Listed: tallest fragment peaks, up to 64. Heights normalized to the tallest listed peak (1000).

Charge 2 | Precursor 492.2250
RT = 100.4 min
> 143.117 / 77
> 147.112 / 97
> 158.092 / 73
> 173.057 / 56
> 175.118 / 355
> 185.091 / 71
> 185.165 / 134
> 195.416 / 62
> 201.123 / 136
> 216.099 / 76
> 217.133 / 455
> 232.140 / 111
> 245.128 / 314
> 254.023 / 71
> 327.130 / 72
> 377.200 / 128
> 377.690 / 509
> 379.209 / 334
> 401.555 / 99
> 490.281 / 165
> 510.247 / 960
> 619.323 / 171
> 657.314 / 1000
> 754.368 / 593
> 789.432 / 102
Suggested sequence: GGDPFMFGR 0.99
Modified residues: none; Chemical formula: C44H62N12O12S; Calculated monoisotopic mass: 982.4331 Da; Error: +2.4 ppm; Matched intensity: 78%; Cleavages seen: 6 of 8; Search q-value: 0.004; Measured neutral mass: 982.435 Da
Marked peaks:
m/z 657.314: y5
m/z 510.247: y4
m/z 754.368: y6
m/z 377.690: y6++
m/z 217.133: PF-CO internal
m/z 175.118: y1
m/z 379.209: y3
m/z 245.128: PF internal
m/z 232.140: y2
m/z 158.092: y1-NH3
m/z 327.130: b4
m/z 173.057: GD internal

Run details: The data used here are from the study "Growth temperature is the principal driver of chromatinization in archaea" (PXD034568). Experimental condition: organism: Methanomassiliicoccus luminyensis; strain: DSM 25720; material: cells; extract: whole cell extract; time: 10 days growth. Protease for the digest: trypsin. The instrument in this experiment was Q Exactive; ions were fragmented by HCD.